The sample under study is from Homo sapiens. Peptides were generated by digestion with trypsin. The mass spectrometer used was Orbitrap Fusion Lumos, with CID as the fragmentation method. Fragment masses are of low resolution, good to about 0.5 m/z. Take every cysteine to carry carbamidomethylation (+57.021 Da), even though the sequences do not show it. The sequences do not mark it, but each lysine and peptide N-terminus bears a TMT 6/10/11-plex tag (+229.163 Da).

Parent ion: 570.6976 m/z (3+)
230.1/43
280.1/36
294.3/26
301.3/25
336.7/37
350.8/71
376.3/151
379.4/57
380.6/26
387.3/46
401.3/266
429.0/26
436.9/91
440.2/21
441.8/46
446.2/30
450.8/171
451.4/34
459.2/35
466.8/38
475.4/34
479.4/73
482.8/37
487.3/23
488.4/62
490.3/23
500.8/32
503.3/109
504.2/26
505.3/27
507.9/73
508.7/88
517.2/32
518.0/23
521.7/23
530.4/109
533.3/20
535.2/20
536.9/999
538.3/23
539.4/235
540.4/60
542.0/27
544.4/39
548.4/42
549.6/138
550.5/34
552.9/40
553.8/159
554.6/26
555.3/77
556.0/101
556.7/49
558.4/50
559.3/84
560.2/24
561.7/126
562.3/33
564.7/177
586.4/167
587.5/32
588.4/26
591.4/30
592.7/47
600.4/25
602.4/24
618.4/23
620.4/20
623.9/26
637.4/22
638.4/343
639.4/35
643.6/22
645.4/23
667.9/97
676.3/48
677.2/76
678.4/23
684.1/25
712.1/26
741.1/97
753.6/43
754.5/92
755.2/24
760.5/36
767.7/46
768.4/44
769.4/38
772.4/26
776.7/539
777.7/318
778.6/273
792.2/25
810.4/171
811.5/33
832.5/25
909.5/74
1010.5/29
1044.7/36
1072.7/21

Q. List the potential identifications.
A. KLTVGDVYK, 0.99

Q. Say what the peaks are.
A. 376.3 y1 | 401.3 b3 2+ | 450.8 b4 2+ | 536.9 b6 2+ | 539.4 y2 | 540.4 y2 M+1 | 553.8 y8-NH3 2+ or y8-H2O 2+ | 564.7 prec-H2O 3+ | 586.4 b7 2+ | 638.4 y3 | 639.4 y3 M+1 | 667.9 b8 2+ | 753.6 y4 | 810.4 y5 | 811.5 y5 M+1 | 909.5 y6 | 1010.5 y7 | 1072.7 b6

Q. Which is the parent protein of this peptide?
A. Poly(ADP-ribose) glycohydrolase (PARG, Q86W56), residues 922 to 930.

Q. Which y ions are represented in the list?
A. y1, y2, y3, y4, y5, y6 and y7.